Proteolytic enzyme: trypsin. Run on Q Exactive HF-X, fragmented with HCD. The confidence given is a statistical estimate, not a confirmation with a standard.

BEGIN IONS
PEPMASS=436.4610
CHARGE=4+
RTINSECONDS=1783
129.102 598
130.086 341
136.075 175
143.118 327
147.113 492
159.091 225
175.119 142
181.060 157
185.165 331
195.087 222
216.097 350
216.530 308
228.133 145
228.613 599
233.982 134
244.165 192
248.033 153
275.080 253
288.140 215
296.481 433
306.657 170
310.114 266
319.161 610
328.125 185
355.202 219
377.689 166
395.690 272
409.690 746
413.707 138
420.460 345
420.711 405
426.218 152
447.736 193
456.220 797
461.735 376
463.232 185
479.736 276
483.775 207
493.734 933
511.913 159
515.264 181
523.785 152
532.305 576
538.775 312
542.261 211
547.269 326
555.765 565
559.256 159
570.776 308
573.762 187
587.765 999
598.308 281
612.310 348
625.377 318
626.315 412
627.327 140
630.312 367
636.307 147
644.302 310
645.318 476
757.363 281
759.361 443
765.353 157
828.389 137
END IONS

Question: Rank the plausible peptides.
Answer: M(ox)RRDGWPAMGIHGDK
P(correct): 99%
Other candidates: nothing close

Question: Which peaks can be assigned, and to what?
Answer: b10^2+ 587.765 | b8^2+ 493.734 | y4 456.220 | b6^2+ 409.690 | y3 319.161 | y4^2+ 228.613 | y1-H2O 129.102 | y1 147.113 | precursor-CH4SO^4+ isotope 420.711 | precursor-CH4SO^4+ 420.460 | y1-NH3 130.086 | y10-H2O^2+ 547.269 | b11^2+ 644.302 | y7 757.363 | HGD internal 310.114 | W immonium 159.091 | b4^2+ 288.140 | y9^2+ 463.232 | b9^2+ 559.256

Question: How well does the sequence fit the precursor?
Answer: The calculated value is m/z 436.4608, and the resulting error is +0.5 ppm.

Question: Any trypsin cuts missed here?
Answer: 2 missed: after R2 and R3.

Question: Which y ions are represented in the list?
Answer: y1, y3, y4, y7 and y9.

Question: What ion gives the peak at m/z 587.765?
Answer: The ion b10^2+ accounts for m/z 587.765: the first 10 residues (MRRDGWPAMG), charge 2+.